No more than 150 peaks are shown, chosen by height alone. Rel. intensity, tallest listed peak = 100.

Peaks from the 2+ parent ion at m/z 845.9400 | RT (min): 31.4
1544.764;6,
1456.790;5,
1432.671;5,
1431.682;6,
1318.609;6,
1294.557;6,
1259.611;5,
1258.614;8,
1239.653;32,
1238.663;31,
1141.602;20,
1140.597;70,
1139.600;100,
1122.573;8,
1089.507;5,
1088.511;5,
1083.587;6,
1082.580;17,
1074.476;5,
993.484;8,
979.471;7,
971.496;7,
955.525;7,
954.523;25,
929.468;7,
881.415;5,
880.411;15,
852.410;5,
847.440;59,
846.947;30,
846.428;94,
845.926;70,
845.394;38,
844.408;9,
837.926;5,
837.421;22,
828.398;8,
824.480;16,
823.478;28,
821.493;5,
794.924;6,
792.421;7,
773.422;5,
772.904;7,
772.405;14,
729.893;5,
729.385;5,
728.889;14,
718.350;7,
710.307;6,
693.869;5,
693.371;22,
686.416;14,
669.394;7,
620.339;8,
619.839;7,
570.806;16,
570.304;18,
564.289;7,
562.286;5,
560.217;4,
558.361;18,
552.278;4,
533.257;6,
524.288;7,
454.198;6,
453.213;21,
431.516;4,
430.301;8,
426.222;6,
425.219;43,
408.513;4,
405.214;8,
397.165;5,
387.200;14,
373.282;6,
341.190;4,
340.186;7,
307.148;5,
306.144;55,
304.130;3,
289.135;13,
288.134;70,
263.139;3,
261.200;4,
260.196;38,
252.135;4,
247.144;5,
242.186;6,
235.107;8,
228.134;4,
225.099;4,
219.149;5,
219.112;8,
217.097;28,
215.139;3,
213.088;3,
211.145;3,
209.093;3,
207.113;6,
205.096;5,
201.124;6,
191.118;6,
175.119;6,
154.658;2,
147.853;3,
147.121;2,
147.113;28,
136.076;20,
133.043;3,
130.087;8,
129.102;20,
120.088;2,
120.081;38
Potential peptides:
1. FSAFVGQMHQQGILK 99%
Formula: C77H119N21O20S; Theoretical neutral mass: 1689.8661 Da; Share of listed intensity explained: 62%; Source protein: CCR4-NOT transcription complex subunit 1 (CNOT1, A5YKK6); Location: 1876-1890; Measured neutral mass: 1689.865 Da; Residues whose order the peaks leave open: none
Labelled peaks: imm. F = 120.081; y1-H2O = 129.102; y1-NH3 = 130.087; y1 = 147.113; int. AF-CO = 191.118; a2 = 207.113; b2-H2O = 217.097; int. AF = 219.112; int. FV-CO = 219.149; b2 = 235.107; y2-H2O = 242.186; int. FV = 247.144; y2 = 260.196; y2 iso1 = 261.200; b3-H2O = 288.134; b3-H2O iso1 = 289.135; b3 = 306.144; b3 iso1 = 307.148; y3 = 373.282; int. QMH = 397.165; int. SAFV = 405.214; a4 = 425.219; a4 iso1 = 426.222; y4 = 430.301; b4 = 453.213; a5 = 524.288; b5 = 552.278; y5 = 558.361; y10²⁺ = 570.304; y10²⁺ iso1 = 570.806; y11²⁺ = 619.839; y11²⁺ iso1 = 620.339; y6-NH3 = 669.394; y6 = 686.416; y12²⁺ = 693.371; y12²⁺ iso1 = 693.869; y13²⁺ = 728.889; y13²⁺ iso1 = 729.385; y13²⁺ iso2 = 729.893; y14²⁺ = 772.405; y14²⁺ iso1 = 772.904; y7 = 823.478; y7 iso1 = 824.480; prec-NH3²⁺ = 837.421; prec-NH3²⁺ iso1 = 837.926; y8 = 954.523; y8 iso1 = 955.525; y9 = 1082.580; y9 iso1 = 1083.587; y10-NH3 = 1122.573; y10 = 1139.600; y10 iso1 = 1140.597; y10 iso2 = 1141.602; y11 = 1238.663; b12 = 1318.609; b13 = 1431.682; y13 = 1456.790; b14 = 1544.764

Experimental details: The sample was sourced from Homo sapiens. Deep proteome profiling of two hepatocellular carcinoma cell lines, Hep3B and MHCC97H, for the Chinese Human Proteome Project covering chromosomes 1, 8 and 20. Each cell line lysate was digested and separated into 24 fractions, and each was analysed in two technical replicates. Sample details: run type: fraction series; strain: Hep3B; material: cells; health: hepatocellular carcinoma; method: Q Exactive, data-dependent LC-MS/MS; fraction: fraction 18. The experiment used HCD for fragmentation.